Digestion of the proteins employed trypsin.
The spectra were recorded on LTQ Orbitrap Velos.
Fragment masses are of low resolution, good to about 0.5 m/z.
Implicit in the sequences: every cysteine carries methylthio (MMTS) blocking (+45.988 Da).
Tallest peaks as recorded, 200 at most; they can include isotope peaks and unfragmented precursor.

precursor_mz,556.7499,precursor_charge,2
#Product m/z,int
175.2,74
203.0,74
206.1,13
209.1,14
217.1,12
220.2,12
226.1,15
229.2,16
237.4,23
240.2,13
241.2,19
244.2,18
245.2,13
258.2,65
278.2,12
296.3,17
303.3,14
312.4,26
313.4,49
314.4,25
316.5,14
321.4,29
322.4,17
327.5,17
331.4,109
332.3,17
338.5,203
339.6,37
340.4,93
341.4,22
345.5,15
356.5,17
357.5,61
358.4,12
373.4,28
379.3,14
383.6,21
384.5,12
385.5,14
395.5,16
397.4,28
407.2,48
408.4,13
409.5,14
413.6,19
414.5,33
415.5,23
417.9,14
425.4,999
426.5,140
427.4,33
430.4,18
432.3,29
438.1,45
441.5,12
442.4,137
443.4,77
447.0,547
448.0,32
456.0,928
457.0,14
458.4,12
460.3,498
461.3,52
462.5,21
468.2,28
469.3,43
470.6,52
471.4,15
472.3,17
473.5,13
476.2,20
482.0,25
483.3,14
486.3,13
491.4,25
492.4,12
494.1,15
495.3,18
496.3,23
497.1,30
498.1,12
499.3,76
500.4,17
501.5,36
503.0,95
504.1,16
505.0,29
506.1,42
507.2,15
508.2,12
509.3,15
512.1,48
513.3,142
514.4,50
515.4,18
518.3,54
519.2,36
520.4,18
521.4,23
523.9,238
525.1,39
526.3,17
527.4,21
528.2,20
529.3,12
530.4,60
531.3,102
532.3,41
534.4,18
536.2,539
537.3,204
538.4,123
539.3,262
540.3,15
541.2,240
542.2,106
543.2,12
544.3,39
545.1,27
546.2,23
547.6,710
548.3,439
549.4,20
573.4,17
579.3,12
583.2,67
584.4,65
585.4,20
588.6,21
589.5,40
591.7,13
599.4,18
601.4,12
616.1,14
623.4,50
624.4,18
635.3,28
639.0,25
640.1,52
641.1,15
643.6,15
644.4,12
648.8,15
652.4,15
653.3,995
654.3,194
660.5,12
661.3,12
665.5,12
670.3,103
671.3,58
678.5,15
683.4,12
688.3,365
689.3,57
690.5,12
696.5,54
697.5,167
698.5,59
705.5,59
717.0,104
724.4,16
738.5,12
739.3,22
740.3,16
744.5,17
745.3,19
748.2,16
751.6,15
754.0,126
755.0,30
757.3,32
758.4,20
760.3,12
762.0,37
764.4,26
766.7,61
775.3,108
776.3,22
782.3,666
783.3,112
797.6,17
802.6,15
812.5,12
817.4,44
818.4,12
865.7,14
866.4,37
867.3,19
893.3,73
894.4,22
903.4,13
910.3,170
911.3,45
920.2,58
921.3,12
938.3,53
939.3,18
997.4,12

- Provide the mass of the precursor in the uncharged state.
  1111.485 Da, found by subtracting 1.00728 from the m/z and multiplying the difference by 2.

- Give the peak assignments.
  425.4 y3+ +SYR | 653.3 y5+ +VE | 782.3 y6+ +E | 910.3 y7+ +Q | 456.0 y7++ | 513.3 y8++ +D | 203.0 b2+ +SD | 331.4 b3+ +Q | 460.3 b4+ +E | 688.3 b6+ +VE | 775.3 b7+ +S | 635.3 y5-H2O+ | 541.2 b5-H2O+ | 670.3 b6-H2O+ | 757.3 b7-H2O+ | 531.3 a5+ | 547.6 prec-H2O++ | 426.5 y3+ isotope | 461.3 b4+ isotope | 654.3 y5+ isotope | 689.3 b6+ isotope | 758.4 b7-H2O+ isotope | 776.3 b7+ isotope | 783.3 y6+ isotope | 911.3 y7+ isotope

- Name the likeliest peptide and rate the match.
  SDQEVESYR, 90%

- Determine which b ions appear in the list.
  b2, b3, b4, b6 and b7.

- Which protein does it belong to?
  RNA helicase (BEMITA_LOCUS7489, A0A9P0AC14), residues 96 to 104.

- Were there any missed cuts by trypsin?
  No missed cleavages.

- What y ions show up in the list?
  y3, y5, y6, y7 and y8.